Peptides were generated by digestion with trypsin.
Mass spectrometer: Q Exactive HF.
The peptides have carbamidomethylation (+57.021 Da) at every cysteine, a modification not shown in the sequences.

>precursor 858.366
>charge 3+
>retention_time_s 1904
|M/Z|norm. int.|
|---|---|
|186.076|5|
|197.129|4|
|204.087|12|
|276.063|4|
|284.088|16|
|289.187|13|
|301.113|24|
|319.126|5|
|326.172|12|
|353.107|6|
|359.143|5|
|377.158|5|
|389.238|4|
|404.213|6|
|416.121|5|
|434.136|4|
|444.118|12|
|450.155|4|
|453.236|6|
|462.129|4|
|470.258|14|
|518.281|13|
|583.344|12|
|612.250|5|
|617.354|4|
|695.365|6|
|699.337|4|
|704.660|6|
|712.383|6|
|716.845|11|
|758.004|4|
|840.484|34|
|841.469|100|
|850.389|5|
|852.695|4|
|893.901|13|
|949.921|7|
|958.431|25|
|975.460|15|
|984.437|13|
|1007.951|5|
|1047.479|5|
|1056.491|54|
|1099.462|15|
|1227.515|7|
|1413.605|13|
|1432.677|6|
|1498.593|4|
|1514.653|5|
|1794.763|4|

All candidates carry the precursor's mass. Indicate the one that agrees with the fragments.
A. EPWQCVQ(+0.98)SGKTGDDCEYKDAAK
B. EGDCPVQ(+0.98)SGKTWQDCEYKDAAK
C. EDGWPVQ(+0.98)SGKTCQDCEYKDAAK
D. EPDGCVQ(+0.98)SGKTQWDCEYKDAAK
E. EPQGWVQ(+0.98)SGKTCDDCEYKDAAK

Answer: B (EGDCPVQ(+0.98)SGKTWQDCEYKDAAK).

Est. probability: 0.99
Fragment ions: b3-H2O at 284.088; y3 at 289.187; int. PVQ(+0.98) at 326.172; y4 at 404.213; b4-H2O at 444.118; b4 at 462.129; y6 at 695.365; y19+++ at 758.004; y14++ at 850.389; p-NH3+++ at 852.695; y15++ at 893.901; y16-NH3++ at 949.921; y16++ at 958.431; y8 at 984.437; y17++ at 1007.951; y18-H2O++ at 1047.479; y18++ at 1056.491; y9 at 1099.462; y10 at 1227.515; y11 at 1413.605; y12 at 1514.653